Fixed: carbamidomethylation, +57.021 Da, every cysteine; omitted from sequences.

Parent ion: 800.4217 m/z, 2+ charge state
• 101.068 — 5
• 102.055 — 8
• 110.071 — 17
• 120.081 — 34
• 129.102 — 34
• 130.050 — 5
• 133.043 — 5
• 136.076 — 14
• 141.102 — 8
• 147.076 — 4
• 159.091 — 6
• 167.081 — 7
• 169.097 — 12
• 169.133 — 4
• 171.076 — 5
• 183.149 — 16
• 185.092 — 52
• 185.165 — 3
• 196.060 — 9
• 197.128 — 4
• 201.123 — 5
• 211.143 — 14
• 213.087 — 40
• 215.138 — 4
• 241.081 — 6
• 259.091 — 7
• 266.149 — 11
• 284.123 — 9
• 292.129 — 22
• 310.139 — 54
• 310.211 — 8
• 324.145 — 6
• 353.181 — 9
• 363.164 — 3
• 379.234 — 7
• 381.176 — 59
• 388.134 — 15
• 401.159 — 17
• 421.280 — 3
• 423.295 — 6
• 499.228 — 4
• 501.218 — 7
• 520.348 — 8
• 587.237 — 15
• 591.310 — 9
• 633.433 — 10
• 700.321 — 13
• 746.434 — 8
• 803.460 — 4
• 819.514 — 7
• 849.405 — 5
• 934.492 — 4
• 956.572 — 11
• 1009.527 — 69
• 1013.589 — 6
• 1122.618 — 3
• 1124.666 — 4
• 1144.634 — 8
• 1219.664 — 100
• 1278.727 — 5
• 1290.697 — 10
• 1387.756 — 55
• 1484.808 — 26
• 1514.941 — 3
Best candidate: DPPAPLPLVIWHGMG
Match confidence: secure
Formula: C76H114N18O18S; Calculated monoisotopic mass: 1598.8279 Da; Mass error: +0.6 ppm; Bond coverage: 9 of 14; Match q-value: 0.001; Taxon: Homo sapiens; Precursor neutral mass: 1598.829 Da; Stretches of unproven order: P7-V9, H12-G15
What each peak is:
110.07,Imm-H
141.10,internal PA-CO
159.09,Imm-W
169.10,internal PA
183.15,internal PL-CO
185.09,a2
211.14,internal PL
213.09,b2
266.15,internal PPA
292.13,b3-H2O
310.14,b3
310.21,internal PLV
324.15,internal WH
353.18,a4
363.16,b4-H2O
379.23,internal PAPL
381.18,b4
401.16,y4
421.28,internal PLPL
423.30,internal LPLV
520.35,internal PLPLV
587.24,y5
591.31,b6
633.43,internal PLPLVI
700.32,y6
746.43,internal PLVIWH
1009.53,y9
1122.62,y10
1219.66,y11
1290.70,y12
1387.76,y13
1484.81,y14

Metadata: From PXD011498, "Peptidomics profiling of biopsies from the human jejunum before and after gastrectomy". The sample was taken from Homo sapiens. Biopsies were homogenised in 6 M guanidine HCl, proteins were precipitated with 80% acetonitrile, and peptides were cleaned by HLB micro-elution SPE, then reduced and alkylated. Nano/normal-flow LC-MS/MS ran on a Q Exactive Plus with data-dependent acquisition; peptides were identified in Peaks. Recorded for this sample: material: jejunum biopsy tissue; extract: peptides, guanidine HCl homogenate, acetonitrile precipitation, HLB solid phase extraction, reduced and alkylated. Note that the peptides were measured with no protease digestion.